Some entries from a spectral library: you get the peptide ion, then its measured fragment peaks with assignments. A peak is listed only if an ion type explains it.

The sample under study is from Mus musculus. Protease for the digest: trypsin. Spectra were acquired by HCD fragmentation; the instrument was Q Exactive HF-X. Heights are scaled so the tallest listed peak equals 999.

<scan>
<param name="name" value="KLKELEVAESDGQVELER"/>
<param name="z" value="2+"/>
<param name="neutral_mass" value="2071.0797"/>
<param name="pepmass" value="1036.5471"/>
<ions>
  <Peak mz="175.12" rel_int="144" label="y1"/>
  <Peak mz="242.19" rel_int="121" label="b2"/>
  <Peak mz="304.16" rel_int="99" label="y2"/>
  <Peak mz="370.28" rel_int="193" label="b3"/>
  <Peak mz="371.23" rel_int="50" label="LKE internal"/>
  <Peak mz="417.25" rel_int="113" label="y3"/>
  <Peak mz="481.31" rel_int="183" label="b4-H2O"/>
  <Peak mz="499.33" rel_int="146" label="b4"/>
  <Peak mz="546.29" rel_int="97" label="y4"/>
  <Peak mz="594.40" rel_int="73" label="b5-H2O"/>
  <Peak mz="612.41" rel_int="310" label="b5"/>
  <Peak mz="645.35" rel_int="83" label="y5"/>
  <Peak mz="713.46" rel_int="40" label="a6"/>
  <Peak mz="723.44" rel_int="73" label="b6-H2O"/>
  <Peak mz="724.43" rel_int="42" label="b6-NH3"/>
  <Peak mz="741.45" rel_int="372" label="b6"/>
  <Peak mz="812.52" rel_int="49" label="a7"/>
  <Peak mz="830.44" rel_int="566" label="y7"/>
  <Peak mz="840.52" rel_int="552" label="b7"/>
  <Peak mz="911.56" rel_int="265" label="b8"/>
  <Peak mz="915.96" rel_int="406" label="y16^2"/>
  <Peak mz="945.47" rel_int="161" label="y8"/>
  <Peak mz="972.50" rel_int="126" label="y17^2"/>
  <Peak mz="1027.54" rel_int="341" label="prec-H2O^2"/>
  <Peak mz="1028.04" rel_int="524" label="prec-NH3^2"/>
  <Peak mz="1032.50" rel_int="436" label="y9"/>
  <Peak mz="1040.60" rel_int="190" label="b9"/>
  <Peak mz="1127.63" rel_int="84" label="b10"/>
  <Peak mz="1161.54" rel_int="489" label="y10"/>
  <Peak mz="1232.58" rel_int="999" label="y11"/>
  <Peak mz="1242.65" rel_int="187" label="b11"/>
  <Peak mz="1331.65" rel_int="594" label="y12"/>
  <Peak mz="1460.69" rel_int="539" label="y13"/>
  <Peak mz="1526.79" rel_int="60" label="b14"/>
  <Peak mz="1573.76" rel_int="428" label="y14"/>
  <Peak mz="1655.87" rel_int="60" label="b15"/>
  <Peak mz="1702.82" rel_int="331" label="y15"/>
  <Peak mz="1897.98" rel_int="54" label="b17"/>
</ions>
</scan>
Confidence in the match: 0.99

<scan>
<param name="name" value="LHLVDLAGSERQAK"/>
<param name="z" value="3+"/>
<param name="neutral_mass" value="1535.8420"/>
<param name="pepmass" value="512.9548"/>
<ions>
  <Peak mz="110.07" rel_int="416" label="immonium H"/>
  <Peak mz="129.10" rel_int="438" label="y1-H2O"/>
  <Peak mz="130.09" rel_int="145" label="y1-NH3"/>
  <Peak mz="147.11" rel_int="238" label="y1"/>
  <Peak mz="185.17" rel_int="216" label="LV-CO internal"/>
  <Peak mz="201.12" rel_int="92" label="y2-NH3"/>
  <Peak mz="213.16" rel_int="101" label="LV internal"/>
  <Peak mz="223.16" rel_int="381" label="a2"/>
  <Peak mz="229.12" rel_int="56" label="DL internal"/>
  <Peak mz="251.15" rel_int="999" label="b2"/>
  <Peak mz="328.19" rel_int="299" label="LVD internal"/>
  <Peak mz="364.23" rel_int="203" label="b3"/>
  <Peak mz="388.20" rel_int="73" label="y7^2"/>
  <Peak mz="423.73" rel_int="117" label="y8^2"/>
  <Peak mz="465.25" rel_int="88" label="HLVD internal"/>
  <Peak mz="475.26" rel_int="541" label="y13^3"/>
  <Peak mz="480.27" rel_int="223" label="y9^2"/>
  <Peak mz="537.78" rel_int="191" label="y10^2"/>
  <Peak mz="578.33" rel_int="209" label="b5"/>
  <Peak mz="587.32" rel_int="306" label="y11^2"/>
  <Peak mz="631.35" rel_int="114" label="y5"/>
  <Peak mz="634.85" rel_int="60" label="y12-H2O^2"/>
  <Peak mz="643.86" rel_int="567" label="y12^2"/>
  <Peak mz="691.41" rel_int="81" label="b6"/>
  <Peak mz="712.38" rel_int="77" label="y13^2"/>
  <Peak mz="718.38" rel_int="109" label="y6"/>
  <Peak mz="757.40" rel_int="74" label="y7-H2O"/>
  <Peak mz="758.39" rel_int="105" label="y7-NH3"/>
  <Peak mz="775.41" rel_int="492" label="y7"/>
  <Peak mz="846.44" rel_int="308" label="y8"/>
  <Peak mz="959.52" rel_int="68" label="y9"/>
  <Peak mz="1074.56" rel_int="190" label="y10"/>
</ions>
</scan>
Confidence in the match: 0.99